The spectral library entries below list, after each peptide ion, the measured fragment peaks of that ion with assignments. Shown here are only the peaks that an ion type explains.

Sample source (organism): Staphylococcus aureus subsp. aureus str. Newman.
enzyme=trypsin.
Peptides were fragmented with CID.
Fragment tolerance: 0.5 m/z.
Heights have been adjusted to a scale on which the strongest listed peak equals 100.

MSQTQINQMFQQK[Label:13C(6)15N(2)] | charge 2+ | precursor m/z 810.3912
pico m/z 283.27, int. 5 "y2";
pico m/z 393.31, int. 5 "y3-H2O";
pico m/z 394.31, int. 8 "y3-NH3";
pico m/z 411.29, int. 9 "y3";
pico m/z 448.28, int. 7 "b4";
pico m/z 540.44, int. 6 "y4-H2O";
pico m/z 558.37, int. 49 "y4";
pico m/z 576.34, int. 11 "b5";
pico m/z 637.44, int. 5 "y10^2";
pico m/z 671.40, int. 20 "b6-H2O or y5-H2O";
pico m/z 689.45, int. 51 "y5 or b6";
pico m/z 701.34, int. 11 "y11^2";
pico m/z 745.01, int. 7 "y12^2";
pico m/z 785.55, int. 7 "b7-H2O";
pico m/z 914.53, int. 14 "b8-NH3 or y7-NH3";
pico m/z 931.56, int. 100 "y7";
pico m/z 932.59, int. 7 "y7 13C";
pico m/z 1027.69, int. 11 "y8-NH3";
pico m/z 1044.64, int. 66 "y8";
pico m/z 1045.65, int. 15 "y8 13C";
pico m/z 1062.51, int. 20 "b9";
pico m/z 1172.67, int. 26 "y9";
pico m/z 1191.57, int. 6 "b10-H2O";
pico m/z 1192.67, int. 8 "b10-NH3";
pico m/z 1209.69, int. 11 "b10";
pico m/z 1273.76, int. 23 "y10";
pico m/z 1337.68, int. 12 "b11";
pico m/z 1448.84, int. 7 "b12-NH3";
pico m/z 1465.79, int. 10 "b12"
Posterior probability: 99%

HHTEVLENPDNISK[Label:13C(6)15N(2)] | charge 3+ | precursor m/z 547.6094
pico m/z 242.18, int. 5 "y2";
pico m/z 302.60, int. 11 "b5^2";
pico m/z 341.17, int. 28 "y6^2";
pico m/z 359.18, int. 34 "b6^2";
pico m/z 398.33, int. 26 "y7^2";
pico m/z 414.73, int. 9 "b7-H2O^2";
pico m/z 423.81, int. 78 "b7^2";
pico m/z 462.94, int. 21 "y8^2";
pico m/z 480.85, int. 100 "b8^2";
pico m/z 505.31, int. 12 "b4";
pico m/z 519.17, int. 16 "y9^2";
pico m/z 529.52, int. 14 "b9^2";
pico m/z 584.48, int. 5 "y5";
pico m/z 604.37, int. 68 "b5";
pico m/z 605.50, int. 7 "b5 13C";
pico m/z 643.99, int. 5 "b11^2";
pico m/z 681.50, int. 94 "y6";
pico m/z 682.49, int. 6 "y6 13C";
pico m/z 700.53, int. 30 "b12^2";
pico m/z 717.44, int. 42 "b6";
pico m/z 778.46, int. 5 "y7-NH3";
pico m/z 795.56, int. 60 "y7";
pico m/z 828.50, int. 4 "b7-H2O";
pico m/z 846.48, int. 22 "b7";
pico m/z 907.53, int. 20 "y8-NH3";
pico m/z 924.60, int. 16 "y8";
pico m/z 960.65, int. 9 "b8"
Posterior probability: 99%

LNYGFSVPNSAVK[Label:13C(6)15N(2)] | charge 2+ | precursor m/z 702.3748
pico m/z 228.11, int. 4 "b2";
pico m/z 363.26, int. 3 "a3";
pico m/z 391.18, int. 6 "b3";
pico m/z 412.43, int. 2 "y4";
pico m/z 431.30, int. 2 "b4-NH3";
pico m/z 448.29, int. 4 "b4";
pico m/z 567.46, int. 4 "a5";
pico m/z 578.39, int. 9 "b5-NH3";
pico m/z 588.90, int. 16 "y11^2";
pico m/z 595.36, int. 16 "b5";
pico m/z 623.45, int. 100 "y6";
pico m/z 645.89, int. 3 "y12^2";
pico m/z 664.40, int. 3 "b6-H2O";
pico m/z 682.45, int. 3 "b6";
pico m/z 693.39, int. 16 "precursor-H2O^2";
pico m/z 722.66, int. 20 "y7";
pico m/z 753.50, int. 3 "a7";
pico m/z 763.53, int. 14 "b7-H2O";
pico m/z 764.51, int. 20 "b7-NH3";
pico m/z 781.43, int. 12 "b7";
pico m/z 809.56, int. 66 "y8";
pico m/z 810.42, int. 4 "y8 13C";
pico m/z 956.68, int. 18 "y9";
pico m/z 995.72, int. 3 "y10-H2O";
pico m/z 1013.65, int. 38 "y10";
pico m/z 1176.76, int. 23 "y11";
pico m/z 1232.79, int. 2 "b12-NH3";
pico m/z 1249.72, int. 5 "b12"
Posterior probability: 99%

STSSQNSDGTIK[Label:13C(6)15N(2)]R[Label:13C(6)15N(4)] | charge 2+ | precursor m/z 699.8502
pico m/z 321.23, int. 6 "y2";
pico m/z 491.28, int. 7 "b5";
pico m/z 535.41, int. 7 "y4";
pico m/z 562.50, int. 31 "y10^2";
pico m/z 588.30, int. 10 "b6-NH3";
pico m/z 592.41, int. 100 "y5";
pico m/z 593.57, int. 9 "y5 13C";
pico m/z 596.99, int. 21 "y11-H2O^2";
pico m/z 605.80, int. 63 "y11^2";
pico m/z 656.43, int. 23 "y12^2";
pico m/z 691.03, int. 66 "precursor-H2O^2";
pico m/z 707.51, int. 7 "y6";
pico m/z 794.55, int. 21 "y7";
pico m/z 807.42, int. 26 "b8";
pico m/z 891.65, int. 9 "y8-NH3";
pico m/z 908.61, int. 30 "y8";
pico m/z 909.59, int. 6 "y8 13C";
pico m/z 1036.61, int. 9 "y9";
pico m/z 1210.72, int. 7 "y11"
Posterior probability: 99%

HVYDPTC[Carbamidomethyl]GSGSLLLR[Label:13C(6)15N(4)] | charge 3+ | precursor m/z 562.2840
pico m/z 411.41, int. 40 "y3";
pico m/z 509.33, int. 80 "b9^2";
pico m/z 515.40, int. 42 "b4";
pico m/z 524.55, int. 38 "y4";
pico m/z 668.57, int. 58 "y6";
pico m/z 694.42, int. 100 "b13^2";
pico m/z 713.48, int. 72 "b6";
pico m/z 751.03, int. 63 "b14^2";
pico m/z 755.74, int. 29 "y7";
pico m/z 765.60, int. 32 "y14-H2O^2";
pico m/z 812.68, int. 79 "y8"
Posterior probability: 99%